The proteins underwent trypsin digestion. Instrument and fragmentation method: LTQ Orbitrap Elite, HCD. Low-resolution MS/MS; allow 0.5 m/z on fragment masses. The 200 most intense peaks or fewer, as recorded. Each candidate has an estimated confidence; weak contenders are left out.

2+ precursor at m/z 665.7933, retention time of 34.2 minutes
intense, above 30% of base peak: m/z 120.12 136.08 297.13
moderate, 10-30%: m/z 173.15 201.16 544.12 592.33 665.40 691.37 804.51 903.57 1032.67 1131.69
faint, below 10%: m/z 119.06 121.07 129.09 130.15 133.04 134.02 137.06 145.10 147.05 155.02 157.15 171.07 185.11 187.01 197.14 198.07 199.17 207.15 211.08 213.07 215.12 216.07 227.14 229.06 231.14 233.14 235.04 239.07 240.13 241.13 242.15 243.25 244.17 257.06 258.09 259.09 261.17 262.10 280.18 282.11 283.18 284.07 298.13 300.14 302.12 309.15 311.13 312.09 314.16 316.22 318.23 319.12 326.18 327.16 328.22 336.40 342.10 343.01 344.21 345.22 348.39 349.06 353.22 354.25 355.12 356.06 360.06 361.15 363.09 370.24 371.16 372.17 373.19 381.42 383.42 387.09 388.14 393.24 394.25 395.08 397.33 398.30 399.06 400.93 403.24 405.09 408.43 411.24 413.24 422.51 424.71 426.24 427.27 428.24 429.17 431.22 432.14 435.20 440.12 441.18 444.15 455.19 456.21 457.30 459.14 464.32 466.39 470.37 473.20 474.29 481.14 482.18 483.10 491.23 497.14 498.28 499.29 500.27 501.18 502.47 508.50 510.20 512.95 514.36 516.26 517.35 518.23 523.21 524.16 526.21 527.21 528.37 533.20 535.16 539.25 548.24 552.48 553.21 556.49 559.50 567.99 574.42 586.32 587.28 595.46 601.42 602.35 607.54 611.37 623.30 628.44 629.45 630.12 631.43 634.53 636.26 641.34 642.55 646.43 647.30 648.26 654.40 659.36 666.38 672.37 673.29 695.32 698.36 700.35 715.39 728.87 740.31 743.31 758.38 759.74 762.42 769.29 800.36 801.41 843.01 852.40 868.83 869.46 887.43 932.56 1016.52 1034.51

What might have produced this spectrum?
ATEELQQSFYD
Probability correct: 0.99

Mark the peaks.
| m/z | ion |
|---|---|
| 134.02 | y1 |
| 297.13 | y2 |
| 444.15 | y3 |
| 173.15 | b2 |
| 302.12 | b3 |
| 431.22 | b4 |
| 672.37 | b6 |
| 800.36 | b7 |
| 887.43 | b8 |
| 1034.51 | b9 |
| 413.24 | b4-H2O |
| 869.46 | b8-H2O |
| 1016.52 | b9-H2O |
| 145.10 | a2 |
| 403.24 | a4 |
| 120.12 | imm F |
| 136.08 | imm Y |
| 432.14 | b4 13C |

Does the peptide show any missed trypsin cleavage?
It has none.

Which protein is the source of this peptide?
Chaperone protein DnaK (dnaK, B8I305, Ruminiclostridium cellulolyticum), residues 558 to 568.

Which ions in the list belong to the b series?
b2, b3, b4, b6, b7, b8 and b9.

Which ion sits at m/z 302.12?
That's b3 at m/z 302.12, in other words the first 3 residues (ATE), charge 1+.